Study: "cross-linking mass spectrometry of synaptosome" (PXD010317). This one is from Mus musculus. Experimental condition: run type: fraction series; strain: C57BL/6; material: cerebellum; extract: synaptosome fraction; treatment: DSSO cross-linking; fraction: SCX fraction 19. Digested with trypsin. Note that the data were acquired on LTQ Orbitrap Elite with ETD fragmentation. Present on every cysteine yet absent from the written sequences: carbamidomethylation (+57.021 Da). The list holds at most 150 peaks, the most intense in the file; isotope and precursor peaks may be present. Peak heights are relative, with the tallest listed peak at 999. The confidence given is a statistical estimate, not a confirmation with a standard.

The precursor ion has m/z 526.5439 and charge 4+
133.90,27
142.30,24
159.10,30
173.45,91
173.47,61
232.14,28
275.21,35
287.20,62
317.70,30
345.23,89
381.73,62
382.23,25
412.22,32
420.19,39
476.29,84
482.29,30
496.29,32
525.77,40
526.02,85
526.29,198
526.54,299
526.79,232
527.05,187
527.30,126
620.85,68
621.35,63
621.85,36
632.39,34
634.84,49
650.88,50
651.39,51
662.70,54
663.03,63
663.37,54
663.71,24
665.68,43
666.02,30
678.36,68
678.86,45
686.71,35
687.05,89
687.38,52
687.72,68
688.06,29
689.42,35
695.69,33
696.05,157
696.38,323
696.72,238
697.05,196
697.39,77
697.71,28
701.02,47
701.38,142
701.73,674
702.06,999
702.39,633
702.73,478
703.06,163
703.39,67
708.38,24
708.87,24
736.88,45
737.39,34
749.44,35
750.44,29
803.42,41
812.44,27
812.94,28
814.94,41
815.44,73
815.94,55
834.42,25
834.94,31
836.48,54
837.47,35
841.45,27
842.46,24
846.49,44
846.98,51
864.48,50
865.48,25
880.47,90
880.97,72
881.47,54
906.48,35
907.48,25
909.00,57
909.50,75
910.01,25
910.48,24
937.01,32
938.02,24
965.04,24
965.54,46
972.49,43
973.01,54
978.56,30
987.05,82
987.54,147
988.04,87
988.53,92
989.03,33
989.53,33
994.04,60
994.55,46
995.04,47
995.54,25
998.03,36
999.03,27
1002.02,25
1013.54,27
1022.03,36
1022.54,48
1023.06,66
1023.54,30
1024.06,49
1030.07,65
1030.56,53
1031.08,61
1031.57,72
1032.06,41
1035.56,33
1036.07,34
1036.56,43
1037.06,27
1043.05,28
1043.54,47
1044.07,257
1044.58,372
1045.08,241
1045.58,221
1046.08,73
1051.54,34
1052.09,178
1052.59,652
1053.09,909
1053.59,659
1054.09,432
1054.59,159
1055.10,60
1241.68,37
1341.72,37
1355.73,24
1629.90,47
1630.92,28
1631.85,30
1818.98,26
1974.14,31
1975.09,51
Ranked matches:
1. TFPIRGFQIYDGPIHLTK - 0.99
Calculated monoisotopic mass: 2102.1313 Da | Mass error: +7.2 ppm | Bond coverage: 11 of 17 | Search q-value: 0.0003 | From protein: Cell surface hyaluronidase (Cemip2, Q5FWI3) | Location: 865-882 | Protein's organism: Mus musculus | Precursor neutral mass: 2102.146 Da | Residues whose order the peaks leave open: F2-I4, Q8-Y10, G12-I14
Fragment matches: 526.54 is precursor(4+); 526.79 is precursor(4+) isotope; 527.05 is precursor(4+) 2nd isotope; 987.54 is c17(2+); 527.30 is precursor(4+) 3rd isotope; 880.47 is c15(2+); 345.23 is z3; 988.04 is c17(2+) isotope; 476.29 is c4; 815.44 is z14(2+) isotope; 880.97 is c15(2+) isotope; 620.85 is c10(2+); 678.36 is c11(2+); 663.03 is z17(3+) isotope; 621.35 is c10(2+) isotope; 815.94 is z14(2+) 2nd isotope; 662.70 is z17(3+); 663.37 is z17(3+) 2nd isotope; 881.47 is c15(2+) 2nd isotope; 836.48 is c7; 864.48 is z8; 634.84 is z11(2+); 678.86 is c11(2+) isotope; 736.88 is z13(2+); 814.94 is z14(2+); 621.85 is c10(2+) 2nd isotope; 837.47 is c7 isotope; 749.44 is z7; 632.39 is c5; 937.01 is c16(2+); 482.29 is z4; 750.44 is z7 isotope; 232.14 is z2; 865.48 is z8+H; 708.38 is z12(2+); 1355.73 is c11